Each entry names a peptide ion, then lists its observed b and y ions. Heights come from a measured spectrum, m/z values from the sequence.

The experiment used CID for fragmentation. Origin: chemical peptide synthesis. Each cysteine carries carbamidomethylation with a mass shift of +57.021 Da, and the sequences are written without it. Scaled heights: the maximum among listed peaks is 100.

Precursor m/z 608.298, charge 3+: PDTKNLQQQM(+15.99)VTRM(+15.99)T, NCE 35
213.087: 9 [b2], 267.101: 6 [y2], 314.135: 6 [b3],
385.680: 6 [y6^2+], 399.211: 6 [b7^2+], 423.202: 27 [y3],
442.230: 9 [b4], 449.710: 12 [y7^2+], 463.241: 12 [b8^2+],
513.739: 27 [y8^2+], 524.250: 64 [y4], 527.270: 24 [b9^2+],
556.273: 9 [b5], 577.768: 21 [y9^2+], 600.788: 3 [b10^2+],
623.318: 64 [y5], 634.310: 9 [y10^2+], 650.322: 21 [b11^2+],
669.357: 24 [b6], 691.332: 12 [y11^2+], 700.846: 12 [b12^2+],
755.379: 15 [y12^2+], 770.354: 67 [y6], 778.896: 27 [b13^2+],
797.415: 70 [b7], 805.903: 100 [y13^2+], 852.414: 9 [b14^2+],
863.417: 52 [y14^2+], 898.412: 30 [y7], 925.474: 18 [b8],
1026.471: 12 [y8], 1053.532: 6 [b9]

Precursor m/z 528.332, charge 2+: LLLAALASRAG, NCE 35
227.175: 1 [b2], 303.178: 10 [y3], 390.210: 11 [y4],
411.297: 4 [b4], 415.248: 2 [y9^2+], 455.298: 74 [b9^2+],
461.247: 24 [y5], 471.790: 3 [y10^2+], 482.334: 9 [b5],
490.816: 100 [b10^2+], 574.331: 6 [y6], 595.418: 10 [b6],
645.368: 4 [y7], 666.455: 12 [b7], 753.487: 12 [b8],
909.588: 52 [b9]

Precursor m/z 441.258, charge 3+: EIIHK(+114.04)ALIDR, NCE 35
175.119: 22 [y1], 202.119: 4 [y3^2+], 243.134: 6 [b2],
258.661: 12 [y4^2+], 290.146: 18 [y2], 294.179: 6 [y5^2+],
356.218: 4 [b3], 368.211: 1 [b5^2+], 403.230: 100 [y3],
415.248: 26 [y6^2+], 460.272: 7 [b7^2+], 483.778: 51 [y7^2+],
493.277: 7 [b4], 516.314: 64 [y4], 516.814: 20 [b8^2+],
540.320: 44 [y8^2+], 574.327: 11 [b9^2+], 587.351: 20 [y5],
596.862: 3 [y9^2+]

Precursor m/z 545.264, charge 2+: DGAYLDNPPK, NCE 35
173.056: 9 [b2], 244.166: 44 [y2], 341.218: 49 [y3],
342.190: 7 [y6^2+], 407.156: 34 [b4], 455.261: 16 [y4],
459.240: 14 [y8^2+], 487.751: 2 [y9^2+], 520.240: 31 [b5],
570.288: 63 [y5], 635.267: 9 [b6], 683.372: 100 [y6],
749.310: 24 [b7], 846.363: 2 [b8], 846.436: 86 [y7],
917.473: 2 [y8], 943.416: 2 [b9]

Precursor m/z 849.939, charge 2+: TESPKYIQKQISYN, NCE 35
296.124: 8 [y2], 318.130: 6 [b3], 383.156: 6 [y3],
440.730: 1 [y7^2+], 474.245: 4 [b8^2+], 496.240: 8 [y4],
497.272: 1 [y8^2+], 538.293: 2 [b9^2+], 543.277: 16 [b5],
578.803: 3 [y9^2+], 602.322: 18 [b10^2+], 624.299: 10 [y5],
642.851: 4 [y10^2+], 658.864: 37 [b11^2+], 691.377: 62 [y11^2+],
702.380: 20 [b12^2+], 706.341: 21 [b6], 734.893: 100 [y12^2+],
752.394: 33 [y6], 783.912: 77 [b13^2+], 799.415: 3 [y13^2+],
819.425: 47 [b7], 880.452: 18 [y7], 947.483: 43 [b8],
993.536: 24 [y8], 1075.578: 31 [b9], 1156.600: 25 [y9],
1203.637: 20 [b10], 1284.695: 3 [y10], 1316.721: 40 [b11],
1381.747: 6 [y11], 1403.753: 8 [b12], 1468.779: 3 [y12]

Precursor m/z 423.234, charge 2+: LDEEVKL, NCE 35
132.102: 18 [y1], 229.118: 41 [b2], 244.658: 12 [y4^2+],
260.197: 76 [y2], 309.179: 12 [y5^2+], 357.687: 53 [b6^2+],
358.161: 100 [b3], 359.265: 12 [y3], 366.692: 24 [y6^2+],
488.308: 53 [y4], 586.272: 35 [b5], 617.350: 76 [y5],
714.367: 35 [b6], 732.377: 24 [y6]

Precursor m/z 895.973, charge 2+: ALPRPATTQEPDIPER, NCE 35
401.214: 7 [y3], 438.282: 3 [b4], 514.298: 84 [y4],
677.336: 2 [y12^2+], 726.378: 18 [y6], 803.913: 6 [y14^2+],
855.421: 1 [y7], 860.455: 2 [y15^2+], 936.526: 2 [b9],
1065.569: 22 [b10], 1084.527: 2 [y9], 1185.575: 1 [y10],
1277.648: 100 [b12], 1353.664: 11 [y12], 1390.733: 10 [b13],
1616.828: 6 [b15]

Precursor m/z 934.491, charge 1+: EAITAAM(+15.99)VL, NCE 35
378.206: 2 [y3], 449.243: 5 [y4], 486.256: 3 [b5],
520.280: 4 [y5], 557.293: 7 [b6], 621.328: 13 [y6],
704.328: 24 [b7], 734.412: 6 [y7], 803.397: 100 [b8],
805.449: 2 [y8]

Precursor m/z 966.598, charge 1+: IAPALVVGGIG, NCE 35
466.302: 1 [b5], 565.371: 6 [b6], 664.439: 12 [b7],
721.461: 7 [b8], 778.482: 23 [b9], 782.477: 10 [y9],
891.566: 100 [b10]